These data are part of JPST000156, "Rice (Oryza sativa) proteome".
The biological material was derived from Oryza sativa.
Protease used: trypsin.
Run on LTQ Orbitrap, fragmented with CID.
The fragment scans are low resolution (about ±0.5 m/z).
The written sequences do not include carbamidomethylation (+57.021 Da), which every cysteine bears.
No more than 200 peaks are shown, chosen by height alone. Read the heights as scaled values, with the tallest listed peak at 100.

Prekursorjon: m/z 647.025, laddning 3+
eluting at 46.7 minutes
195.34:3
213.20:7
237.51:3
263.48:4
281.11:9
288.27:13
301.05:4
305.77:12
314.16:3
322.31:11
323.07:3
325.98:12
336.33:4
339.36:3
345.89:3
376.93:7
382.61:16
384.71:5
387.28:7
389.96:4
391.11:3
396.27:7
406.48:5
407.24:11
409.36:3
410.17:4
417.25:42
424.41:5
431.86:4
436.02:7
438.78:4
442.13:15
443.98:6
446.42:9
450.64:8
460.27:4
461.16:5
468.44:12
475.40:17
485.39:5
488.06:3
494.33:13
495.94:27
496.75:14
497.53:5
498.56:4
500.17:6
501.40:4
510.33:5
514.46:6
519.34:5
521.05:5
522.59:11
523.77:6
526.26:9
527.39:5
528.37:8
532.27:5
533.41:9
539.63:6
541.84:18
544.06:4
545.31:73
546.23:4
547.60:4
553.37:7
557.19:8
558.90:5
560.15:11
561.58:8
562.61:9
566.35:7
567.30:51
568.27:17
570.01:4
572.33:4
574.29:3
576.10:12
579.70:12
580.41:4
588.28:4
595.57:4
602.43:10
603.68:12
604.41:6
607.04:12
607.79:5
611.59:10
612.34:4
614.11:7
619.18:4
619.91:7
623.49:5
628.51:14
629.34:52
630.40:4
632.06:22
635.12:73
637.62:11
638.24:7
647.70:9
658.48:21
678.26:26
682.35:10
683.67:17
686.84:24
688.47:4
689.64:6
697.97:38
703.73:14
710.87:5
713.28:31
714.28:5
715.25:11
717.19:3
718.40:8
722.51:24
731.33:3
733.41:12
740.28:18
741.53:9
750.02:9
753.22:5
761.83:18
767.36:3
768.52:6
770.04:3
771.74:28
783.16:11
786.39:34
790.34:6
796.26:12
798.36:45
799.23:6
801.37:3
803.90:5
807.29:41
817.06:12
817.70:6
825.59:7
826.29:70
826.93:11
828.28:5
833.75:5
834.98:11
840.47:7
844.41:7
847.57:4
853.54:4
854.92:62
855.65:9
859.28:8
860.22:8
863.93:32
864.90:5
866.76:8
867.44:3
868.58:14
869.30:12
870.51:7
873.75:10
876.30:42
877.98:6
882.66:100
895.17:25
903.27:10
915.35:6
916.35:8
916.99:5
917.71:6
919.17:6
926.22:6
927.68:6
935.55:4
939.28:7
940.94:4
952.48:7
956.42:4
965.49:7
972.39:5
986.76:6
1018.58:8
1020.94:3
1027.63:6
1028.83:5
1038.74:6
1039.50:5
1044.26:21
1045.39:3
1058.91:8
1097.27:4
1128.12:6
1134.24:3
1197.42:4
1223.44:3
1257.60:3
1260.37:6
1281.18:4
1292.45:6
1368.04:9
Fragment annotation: y2 288.27, y3 417.25, y4 545.31, y5 658.48, y6 786.39, y8^2 494.33, y9^2 522.59, y11 1257.60, y11^2 629.34, y12^2 686.84, y13^2 722.51, y14^2 771.74, y15^2 807.29, y16^2 863.93, b2 213.20, b3 325.98, b6 567.30, b7 682.35, b8 796.26, b10 952.48, b14^2 697.97, b15^2 761.83, b16^2 826.29, b17^2 882.66, y4 isotope 546.23, b6 isotope 568.27
Leading candidate: VLIAVADNVGSNQLQEIR (prob. 99%)
Chemical formula: C83H143N25O28; Theoretical neutral mass: 1938.0534 Da; Intensity explained: 34%; Bond coverage: 15 of 17; Stretches of unproven order: V1-L2, S11-N12